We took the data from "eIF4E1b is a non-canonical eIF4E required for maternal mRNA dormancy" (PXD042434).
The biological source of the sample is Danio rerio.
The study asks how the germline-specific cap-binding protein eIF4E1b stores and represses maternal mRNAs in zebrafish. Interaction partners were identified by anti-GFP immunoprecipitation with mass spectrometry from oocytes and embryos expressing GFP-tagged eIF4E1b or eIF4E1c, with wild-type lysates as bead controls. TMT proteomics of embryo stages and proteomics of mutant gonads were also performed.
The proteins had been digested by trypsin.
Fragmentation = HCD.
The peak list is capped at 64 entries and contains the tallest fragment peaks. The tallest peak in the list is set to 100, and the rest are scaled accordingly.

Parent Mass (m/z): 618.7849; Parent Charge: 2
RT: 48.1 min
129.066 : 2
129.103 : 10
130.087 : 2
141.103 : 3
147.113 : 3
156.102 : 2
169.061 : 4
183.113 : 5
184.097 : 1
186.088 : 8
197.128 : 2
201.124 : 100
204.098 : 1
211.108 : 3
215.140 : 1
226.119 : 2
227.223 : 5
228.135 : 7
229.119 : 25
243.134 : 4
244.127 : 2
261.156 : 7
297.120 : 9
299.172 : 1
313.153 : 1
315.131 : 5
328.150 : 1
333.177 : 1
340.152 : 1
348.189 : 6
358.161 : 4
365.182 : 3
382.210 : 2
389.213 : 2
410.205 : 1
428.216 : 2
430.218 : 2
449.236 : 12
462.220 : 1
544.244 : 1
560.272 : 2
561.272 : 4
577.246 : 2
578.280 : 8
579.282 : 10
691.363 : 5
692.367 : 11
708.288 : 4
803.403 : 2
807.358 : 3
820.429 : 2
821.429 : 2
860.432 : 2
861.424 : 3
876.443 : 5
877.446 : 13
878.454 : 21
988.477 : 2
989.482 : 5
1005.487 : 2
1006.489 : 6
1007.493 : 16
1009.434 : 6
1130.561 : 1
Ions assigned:
129.103: y1-H2O
228.135: b2
1009.434: y9
708.288: y6
147.113: y1
807.358: y7
211.108: b2-NH3
577.246: y5
244.127: y2-H2O
130.087: y1-NH3
333.177: y3
462.220: y4
Top hit: VQMAVMDEADK (90%)
Modified residues: none
Formula: C50H85N13O19S2
Theoretical neutral mass: 1235.5526 Da
Error: +2.1 ppm
Matched intensity: 12%
Bond coverage: 7 of 10
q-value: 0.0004
Protein: RNA helicase (ddx61, E7F1G8)
Location: 232-242
Protein's organism: Danio rerio
Order taken from the database: V1-Q2, M3-A4, A9-D10
Further peaks fit a co-eluting peptide: DLEGQIETSNK/2 at m/z 617.30, with b2 229.119, y2 261.156, y3 348.189, b3 358.161, y4 449.236, y5 578.280, y6 691.363, y8 876.443, y9 1005.487